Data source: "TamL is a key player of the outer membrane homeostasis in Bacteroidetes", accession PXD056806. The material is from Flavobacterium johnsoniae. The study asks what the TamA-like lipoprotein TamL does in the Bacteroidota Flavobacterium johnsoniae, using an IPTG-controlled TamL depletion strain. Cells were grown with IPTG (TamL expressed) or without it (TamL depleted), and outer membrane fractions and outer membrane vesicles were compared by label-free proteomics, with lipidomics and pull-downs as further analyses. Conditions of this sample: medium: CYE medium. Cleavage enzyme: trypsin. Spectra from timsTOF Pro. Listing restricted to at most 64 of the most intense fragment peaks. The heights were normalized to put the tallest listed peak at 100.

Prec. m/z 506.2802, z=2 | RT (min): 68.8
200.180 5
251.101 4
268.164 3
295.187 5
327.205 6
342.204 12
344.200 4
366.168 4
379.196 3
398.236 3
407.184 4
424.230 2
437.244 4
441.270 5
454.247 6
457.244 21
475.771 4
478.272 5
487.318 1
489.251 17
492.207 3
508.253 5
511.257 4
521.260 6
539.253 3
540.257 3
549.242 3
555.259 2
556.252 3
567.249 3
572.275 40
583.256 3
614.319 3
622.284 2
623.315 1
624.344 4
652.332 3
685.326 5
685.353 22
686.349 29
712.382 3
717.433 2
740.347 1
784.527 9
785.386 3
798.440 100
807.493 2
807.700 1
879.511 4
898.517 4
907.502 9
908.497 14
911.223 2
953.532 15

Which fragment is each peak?
y3+ (457.24), y4+ (572.28), y5+ (685.35), y6+ (798.44), b3+ (327.21), y7-H2O+ (879.51), internal-LID (342.20), internal-VLID (441.27), internal-IDYF (539.25)

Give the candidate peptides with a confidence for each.
NVLIDYFK 0.98

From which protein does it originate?
5'-nucleotidase, C-terminal domain (SAMN05444388_104104, A0A1M5MA65), residues 236 to 243 (shared; other genes: 1).

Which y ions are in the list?
y3, y4, y5 and y6.